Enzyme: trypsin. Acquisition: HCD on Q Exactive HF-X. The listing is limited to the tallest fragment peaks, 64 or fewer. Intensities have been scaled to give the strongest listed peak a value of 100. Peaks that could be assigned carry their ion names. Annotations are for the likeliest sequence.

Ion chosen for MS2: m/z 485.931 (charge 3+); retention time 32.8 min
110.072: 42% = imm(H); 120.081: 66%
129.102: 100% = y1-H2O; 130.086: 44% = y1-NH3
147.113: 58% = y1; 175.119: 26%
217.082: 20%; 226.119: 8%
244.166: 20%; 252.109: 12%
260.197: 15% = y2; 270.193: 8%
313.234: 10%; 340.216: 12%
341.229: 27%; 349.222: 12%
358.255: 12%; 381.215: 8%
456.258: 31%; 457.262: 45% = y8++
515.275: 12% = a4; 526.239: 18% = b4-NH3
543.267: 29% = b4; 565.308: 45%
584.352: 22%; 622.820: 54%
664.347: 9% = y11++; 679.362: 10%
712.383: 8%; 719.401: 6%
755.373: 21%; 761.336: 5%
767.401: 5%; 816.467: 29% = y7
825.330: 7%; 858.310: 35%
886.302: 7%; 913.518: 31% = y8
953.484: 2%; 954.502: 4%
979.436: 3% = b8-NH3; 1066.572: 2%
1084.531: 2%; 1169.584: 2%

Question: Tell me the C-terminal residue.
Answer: Lysine, K.

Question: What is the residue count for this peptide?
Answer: A total of 12 residues.

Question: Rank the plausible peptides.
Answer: KYNHPPMQLSLK
Posterior probability: 0.99

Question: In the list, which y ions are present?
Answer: y1, y2, y7, y8 and y11.

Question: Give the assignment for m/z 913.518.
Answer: At m/z 913.518 the ion is y8, which denotes the last 8 residues (PPMQLSLK), charge 1+.